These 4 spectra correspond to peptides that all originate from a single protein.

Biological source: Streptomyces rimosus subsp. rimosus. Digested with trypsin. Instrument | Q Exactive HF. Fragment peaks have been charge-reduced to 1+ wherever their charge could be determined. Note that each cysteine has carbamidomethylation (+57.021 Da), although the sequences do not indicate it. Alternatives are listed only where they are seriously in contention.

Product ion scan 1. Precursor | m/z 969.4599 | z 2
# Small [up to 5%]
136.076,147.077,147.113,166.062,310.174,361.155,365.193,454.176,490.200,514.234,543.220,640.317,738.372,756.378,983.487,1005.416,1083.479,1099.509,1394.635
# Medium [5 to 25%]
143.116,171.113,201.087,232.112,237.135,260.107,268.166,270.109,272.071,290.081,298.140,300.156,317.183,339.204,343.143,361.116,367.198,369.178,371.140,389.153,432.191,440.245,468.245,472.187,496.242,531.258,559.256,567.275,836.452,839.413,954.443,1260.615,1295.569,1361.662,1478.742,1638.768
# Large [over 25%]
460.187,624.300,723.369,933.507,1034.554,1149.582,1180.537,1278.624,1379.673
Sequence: VAECVTEDTPLVGAEGYK (confidence 99%)
Explained peaks: 1379.673 = y13, 933.507 = y9, 624.300 = y6, 1149.582 = y11, 1034.554 = y10, 1278.624 = y12, 723.369 = y7, 460.187 = b4, 171.113 = b2, 1478.742 = y14, 290.081 = int EC, 300.156 = b3, 367.198 = y3, 361.116 = int AEC, 496.242 = y4, 232.112 = int CV-28, 1361.662 = y13-18, 567.275 = y5, 260.107 = int CV, 531.258 = a5, 143.116 = a2, 432.191 = a4, 1260.615 = y12-18, 1638.768 = y15, 559.256 = b5, 343.143 = int CVT-18, 201.087 = int AE, 836.452 = y8, 272.071 = int EC-18, 389.153 = int ECV, 371.140 = int ECV-18, 361.155 = int CVT, 136.076 = imm(Y), 310.174 = y2, 147.113 = y1, 1005.416 = b9, 490.200 = int ECVT

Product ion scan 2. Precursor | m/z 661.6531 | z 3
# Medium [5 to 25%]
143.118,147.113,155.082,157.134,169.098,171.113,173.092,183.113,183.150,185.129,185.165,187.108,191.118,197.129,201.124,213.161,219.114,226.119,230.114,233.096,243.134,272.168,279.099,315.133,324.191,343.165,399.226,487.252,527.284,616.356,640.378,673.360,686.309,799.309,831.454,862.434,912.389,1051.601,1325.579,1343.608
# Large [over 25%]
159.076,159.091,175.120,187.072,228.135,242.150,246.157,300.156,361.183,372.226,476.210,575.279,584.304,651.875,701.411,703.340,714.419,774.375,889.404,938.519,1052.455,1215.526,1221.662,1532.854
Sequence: DALVGALQYYDAQVDDAR (confidence 99%)
Explained peaks: 246.157 = y2, 300.156 = b3, 889.404 = y8, 1215.526 = y10, 774.375 = y7, 575.279 = y5, 187.072 = b2, 175.120 = y1, 242.150 = int LQ, 703.340 = y6, 159.076 = a2, 476.210 = y4, 361.183 = y3, 228.135 = int QV, 527.284 = b6, 185.165 = int LV-28, 343.165 = y6-18^2, 686.309 = y6-17, 279.099 = int YD, 213.161 = int LV, 399.226 = b4, 185.129 = int AL, 1325.579 = y11-18, 157.134 = int AL-28, 315.133 = int DAQ

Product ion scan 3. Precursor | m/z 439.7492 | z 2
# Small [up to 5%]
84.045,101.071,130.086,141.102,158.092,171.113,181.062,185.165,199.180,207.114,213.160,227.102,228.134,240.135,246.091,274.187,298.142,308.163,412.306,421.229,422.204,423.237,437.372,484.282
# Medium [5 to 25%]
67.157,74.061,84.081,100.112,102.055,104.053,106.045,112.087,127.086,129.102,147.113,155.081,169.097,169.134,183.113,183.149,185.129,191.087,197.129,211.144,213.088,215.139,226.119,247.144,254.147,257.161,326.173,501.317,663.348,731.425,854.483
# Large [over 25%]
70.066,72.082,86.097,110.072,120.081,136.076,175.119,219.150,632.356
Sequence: FVMNLVR (confidence 98%)
Explained peaks: 86.097 = imm(L/I), 120.081 = imm(F), 632.356 = y5, 219.150 = a2, 72.082 = imm(V), 175.119 = y1, 501.317 = y4, 731.425 = y6, 247.144 = b2, 104.053 = imm(M), 112.087 = imm(R-17), 257.161 = y2-17, 185.165 = int LV-28, 274.187 = y2, 246.091 = int MN, 158.092 = y1-17, 213.160 = int LV, 228.134 = int NL

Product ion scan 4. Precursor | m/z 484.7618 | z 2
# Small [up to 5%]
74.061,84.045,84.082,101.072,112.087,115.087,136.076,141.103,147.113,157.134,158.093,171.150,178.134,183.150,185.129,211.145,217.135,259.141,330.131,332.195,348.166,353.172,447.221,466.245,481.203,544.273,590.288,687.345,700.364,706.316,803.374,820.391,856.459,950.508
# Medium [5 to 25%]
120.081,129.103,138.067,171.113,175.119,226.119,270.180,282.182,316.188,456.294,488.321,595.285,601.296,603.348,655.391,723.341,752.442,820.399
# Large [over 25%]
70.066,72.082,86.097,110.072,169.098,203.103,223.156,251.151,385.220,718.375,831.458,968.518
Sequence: HLDDVLTR (confidence 99%)
Explained peaks: 110.072 = imm(H), 718.375 = y6, 223.156 = a2, 968.518 = precursor, 831.458 = y7, 86.097 = imm(L/I), 72.082 = imm(V), 251.151 = b2, 175.119 = y1, 488.321 = y4, 603.348 = y5, 700.364 = y6-18, 259.141 = y2-17, 158.093 = y1-17, 348.166 = b3-18, 481.203 = b4, 112.087 = imm(R-17), 330.131 = int DDV, 74.061 = imm(T)

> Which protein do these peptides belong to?
Glycerol-3-phosphate dehydrogenase (glpD1, A0ABY3Z5Z3).

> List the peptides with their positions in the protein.
DALVGALQYYDAQVDDAR (162-179), FVMNLVR (180-186), VAECVTEDTPLVGAEGYK (401-418), HLDDVLTR (488-495).

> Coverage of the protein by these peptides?
Of the 568 residues in the protein, the peptides cover 51, or 9%.